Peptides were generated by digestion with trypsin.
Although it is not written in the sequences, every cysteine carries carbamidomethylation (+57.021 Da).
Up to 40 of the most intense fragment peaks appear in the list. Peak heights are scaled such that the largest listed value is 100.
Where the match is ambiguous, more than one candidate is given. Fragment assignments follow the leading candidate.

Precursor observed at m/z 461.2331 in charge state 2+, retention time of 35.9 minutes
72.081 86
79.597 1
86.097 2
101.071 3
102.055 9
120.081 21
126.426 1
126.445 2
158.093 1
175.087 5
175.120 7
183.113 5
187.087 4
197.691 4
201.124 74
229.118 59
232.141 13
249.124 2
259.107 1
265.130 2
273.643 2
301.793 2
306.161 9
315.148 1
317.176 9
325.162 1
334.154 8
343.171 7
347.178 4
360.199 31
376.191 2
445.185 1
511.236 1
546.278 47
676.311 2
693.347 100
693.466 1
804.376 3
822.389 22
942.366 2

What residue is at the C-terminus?
Arginine, written R.

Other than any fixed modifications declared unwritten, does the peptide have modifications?
The answer is no.

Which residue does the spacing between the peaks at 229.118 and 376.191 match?
A difference of 147.073 is observed; it matches phenylalanine (F), residue mass 147.068.

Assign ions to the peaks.
* 175.120 = y1
* 232.141 = y2
* 360.199 = y3
* 546.278 = y4
* 273.643 = y4²⁺
* 693.347 = y5
* 347.178 = y5²⁺
* 822.389 = y6
* 229.118 = b2
* 376.191 = b3
* 158.093 = y1-NH3
* 343.171 = y3-NH3
* 265.130 = y4-NH3²⁺
* 804.376 = y6-H2O
* 201.124 = a2
* 306.161 = internal-FW-CO
* 315.148 = internal-WQ
* 334.154 = internal-FW
* 72.081 = immonium V
* 101.071 = immonium Q
* 102.055 = immonium E
* 120.081 = immonium F

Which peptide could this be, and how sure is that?
1) VEFWQGR: very high